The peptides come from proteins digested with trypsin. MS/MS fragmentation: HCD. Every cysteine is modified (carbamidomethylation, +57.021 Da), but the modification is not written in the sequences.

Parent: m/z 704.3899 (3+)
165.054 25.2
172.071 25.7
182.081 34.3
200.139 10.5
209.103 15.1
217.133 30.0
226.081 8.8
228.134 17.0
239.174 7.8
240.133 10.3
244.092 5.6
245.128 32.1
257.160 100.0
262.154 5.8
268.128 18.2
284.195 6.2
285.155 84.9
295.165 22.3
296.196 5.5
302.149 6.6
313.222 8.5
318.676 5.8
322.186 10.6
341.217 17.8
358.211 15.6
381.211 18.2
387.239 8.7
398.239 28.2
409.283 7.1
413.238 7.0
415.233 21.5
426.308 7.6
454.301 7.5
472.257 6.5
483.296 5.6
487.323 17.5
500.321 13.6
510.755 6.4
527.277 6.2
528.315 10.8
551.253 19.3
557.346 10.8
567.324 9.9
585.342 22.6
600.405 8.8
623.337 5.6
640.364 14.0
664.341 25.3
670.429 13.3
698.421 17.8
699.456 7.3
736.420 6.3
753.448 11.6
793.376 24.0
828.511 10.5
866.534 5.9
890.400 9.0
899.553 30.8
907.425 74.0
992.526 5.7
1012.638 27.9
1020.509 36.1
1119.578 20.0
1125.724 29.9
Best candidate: AHLNDLENIVPFLGIGLLY (99%)
Mods: none
Elemental formula: C100H155N23O27
Calculated monoisotopic mass: 2110.1463 Da
Precursor mass error: +0.8 ppm
Explained intensity: 36%
Bond coverage: 10 of 18
Neutral mass: 2110.148 Da
Specificity: one end was not made by the enzyme
Fragment assignments: 182.081 -> y_1 | 209.103 -> b_2 | 228.134 -> internal GIG | 284.195 -> internal LGI | 295.165 -> y_2 | 322.186 -> b_3 | 341.217 -> internal LGIG | 358.211 -> internal PFL | 415.233 -> internal PFLG | 510.755 -> b_9^2 | 528.315 -> internal PFLGI | 551.253 -> b_5 | 585.342 -> internal PFLGIG | 664.341 -> b_6 | 793.376 -> b_7 | 890.400 -> b_8-NH3 | 907.425 -> b_8 | 1020.509 -> b_9 | 1119.578 -> b_10